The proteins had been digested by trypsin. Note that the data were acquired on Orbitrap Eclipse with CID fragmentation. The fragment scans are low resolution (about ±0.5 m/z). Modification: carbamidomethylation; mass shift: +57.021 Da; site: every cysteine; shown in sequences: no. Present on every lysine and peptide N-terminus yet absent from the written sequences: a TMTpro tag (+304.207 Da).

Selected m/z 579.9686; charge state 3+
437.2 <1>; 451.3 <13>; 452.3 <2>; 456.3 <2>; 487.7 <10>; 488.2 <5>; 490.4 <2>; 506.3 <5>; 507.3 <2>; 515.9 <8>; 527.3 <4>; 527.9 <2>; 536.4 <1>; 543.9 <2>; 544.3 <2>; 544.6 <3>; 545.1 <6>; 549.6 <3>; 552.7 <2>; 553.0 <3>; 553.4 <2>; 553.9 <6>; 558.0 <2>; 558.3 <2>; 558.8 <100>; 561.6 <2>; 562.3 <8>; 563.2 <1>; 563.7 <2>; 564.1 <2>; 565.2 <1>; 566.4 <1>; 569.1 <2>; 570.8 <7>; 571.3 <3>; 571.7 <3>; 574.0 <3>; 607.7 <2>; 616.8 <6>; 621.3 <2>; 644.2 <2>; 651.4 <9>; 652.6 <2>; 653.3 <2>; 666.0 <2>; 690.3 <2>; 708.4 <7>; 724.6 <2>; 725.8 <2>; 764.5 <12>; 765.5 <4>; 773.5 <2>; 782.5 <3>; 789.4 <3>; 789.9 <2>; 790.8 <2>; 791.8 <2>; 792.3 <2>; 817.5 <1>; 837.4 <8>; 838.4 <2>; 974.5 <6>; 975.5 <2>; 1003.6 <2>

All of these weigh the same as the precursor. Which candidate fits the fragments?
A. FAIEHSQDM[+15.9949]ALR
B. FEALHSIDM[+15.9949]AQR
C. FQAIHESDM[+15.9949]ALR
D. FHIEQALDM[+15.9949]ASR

C
Matching the b and y ions to the spectrum gives 12 for A, 8 for B, 18 for C and 5 for D.

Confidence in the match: 99%
What each peak is: b5^2 at 451.3, y8^2 at 487.7, y4 at 506.3, y4 M+1 at 507.3, b6^2 at 515.9, y9^2 at 544.3, b7^2 at 558.8, b8^2 at 616.8, y5 at 621.3, b3 at 651.4, y6 at 708.4, b4 at 764.5, b4 M+1 at 765.5, b11^2 at 782.5, y7 at 837.4, y7 M+1 at 838.4, y8 at 974.5, y8 M+1 at 975.5